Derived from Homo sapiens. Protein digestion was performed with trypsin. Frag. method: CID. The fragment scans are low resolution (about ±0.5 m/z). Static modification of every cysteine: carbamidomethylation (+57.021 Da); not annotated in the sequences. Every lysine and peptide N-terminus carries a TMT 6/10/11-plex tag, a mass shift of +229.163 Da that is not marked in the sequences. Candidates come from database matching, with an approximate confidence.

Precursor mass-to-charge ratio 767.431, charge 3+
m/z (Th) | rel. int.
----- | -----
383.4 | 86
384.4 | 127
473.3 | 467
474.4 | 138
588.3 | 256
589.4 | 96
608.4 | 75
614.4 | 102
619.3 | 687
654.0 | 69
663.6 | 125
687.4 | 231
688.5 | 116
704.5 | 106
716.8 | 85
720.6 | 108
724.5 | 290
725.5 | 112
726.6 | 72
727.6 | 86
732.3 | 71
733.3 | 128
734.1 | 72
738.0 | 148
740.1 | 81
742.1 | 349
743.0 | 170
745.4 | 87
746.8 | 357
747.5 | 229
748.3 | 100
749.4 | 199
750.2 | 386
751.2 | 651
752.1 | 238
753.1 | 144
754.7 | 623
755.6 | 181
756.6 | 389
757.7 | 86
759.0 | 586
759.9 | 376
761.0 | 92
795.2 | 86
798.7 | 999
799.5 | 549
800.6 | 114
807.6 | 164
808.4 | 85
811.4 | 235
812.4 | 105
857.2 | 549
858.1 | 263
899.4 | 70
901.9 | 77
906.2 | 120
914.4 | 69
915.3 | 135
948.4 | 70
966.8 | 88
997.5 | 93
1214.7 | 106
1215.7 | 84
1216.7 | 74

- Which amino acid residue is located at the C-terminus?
  K (lysine).

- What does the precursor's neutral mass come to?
  2299.271 Da = 3 × (m/z − 1.00728).

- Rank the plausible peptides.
  VTEQEVDAIGQTLVDPK
Confidence in the match: very high, 98%
Runners-up: none found

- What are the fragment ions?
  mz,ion
798.7,b_13-H2O^2+ or y_13-H2O^2+
751.2,b_12^2+
857.2,b_14^2+
473.3,y_2
742.1,b_12-H2O^2+
588.3,y_3
687.4,y_4 or b_4
807.6,y_13^2+ or b_13^2+
474.4,y_2 iso1
915.3,b_6
1214.7,b_9
589.4,y_3 iso1
1215.7,b_9 iso1
914.4,b_15^2+

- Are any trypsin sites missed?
  No.

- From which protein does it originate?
  Deoxyhypusine hydroxylase (DOHH, Q9BU89), residues 2 to 18.

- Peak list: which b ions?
  b6, b9, b12, b14 and b15.